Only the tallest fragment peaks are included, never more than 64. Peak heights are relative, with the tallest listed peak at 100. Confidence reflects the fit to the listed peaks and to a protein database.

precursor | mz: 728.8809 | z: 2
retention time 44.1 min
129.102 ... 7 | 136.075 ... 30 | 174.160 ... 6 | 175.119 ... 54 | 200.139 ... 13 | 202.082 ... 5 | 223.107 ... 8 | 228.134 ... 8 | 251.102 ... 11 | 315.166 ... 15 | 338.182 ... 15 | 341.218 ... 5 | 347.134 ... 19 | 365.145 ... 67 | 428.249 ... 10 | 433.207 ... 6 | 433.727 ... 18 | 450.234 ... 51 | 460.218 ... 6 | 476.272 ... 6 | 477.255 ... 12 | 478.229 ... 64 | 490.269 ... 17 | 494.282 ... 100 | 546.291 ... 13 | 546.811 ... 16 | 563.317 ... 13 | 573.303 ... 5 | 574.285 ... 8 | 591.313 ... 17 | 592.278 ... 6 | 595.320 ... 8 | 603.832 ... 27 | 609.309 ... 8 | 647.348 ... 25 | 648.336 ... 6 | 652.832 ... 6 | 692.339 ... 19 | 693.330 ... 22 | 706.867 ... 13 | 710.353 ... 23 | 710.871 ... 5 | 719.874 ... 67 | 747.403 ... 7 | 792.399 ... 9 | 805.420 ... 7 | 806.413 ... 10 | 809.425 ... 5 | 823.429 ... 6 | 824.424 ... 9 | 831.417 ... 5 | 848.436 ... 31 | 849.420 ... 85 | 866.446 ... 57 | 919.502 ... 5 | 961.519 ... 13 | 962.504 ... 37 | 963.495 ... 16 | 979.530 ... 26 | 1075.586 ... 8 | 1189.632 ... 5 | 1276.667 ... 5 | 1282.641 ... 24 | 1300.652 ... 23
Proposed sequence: YSNLIGVTDYRR, 70%; alternatively YSNLLGVTDYRR, 25%
What each peak is (best match):
y1 +R	175.119
y3 +YR	494.282
y4 +D	609.309
y5 +T	710.353
y6 +V	809.425
y7 +G	866.446
y7^2+	433.727
y8 +I	979.530
y8^2+	490.269
y9^2+ +L	546.811
y10^2+ +N	603.832
y11^2+ +S	647.348
b2 +YS	251.102
b3 +N	365.145
b4 +L	478.229
b5 +I	591.313
b6 +G	648.336
b7 +V	747.403
b11	1282.641
y3-18	476.272
y3-17	477.255
y4-17	592.278
y5-17	693.330
y6-17	792.399
y7-17	849.420
y8-18	961.519
y8-17	962.504
y9-17	1075.586
y10-17	1189.632
y10-17^2+	595.320
y11-17	1276.667
b3-18	347.134
b4-18	460.218
b5-18	573.303
b5-17	574.285
b8-17	831.417
a2	223.107
a4	450.234
a5	563.317
precursor-18^2+	719.874
NL-28 internal	200.139
SN internal	202.082
NL internal	228.134
SNL internal	315.166
NLI internal	341.218
SNLI internal	428.249
Y immonium	136.075

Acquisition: The sample: organism: Lactiplantibacillus plantarum; strain: PCM 2675; material: extracellular vesicles; medium: MRS agar. Cleaved with trypsin. Measurements were performed with Q Exactive HF as the instrument.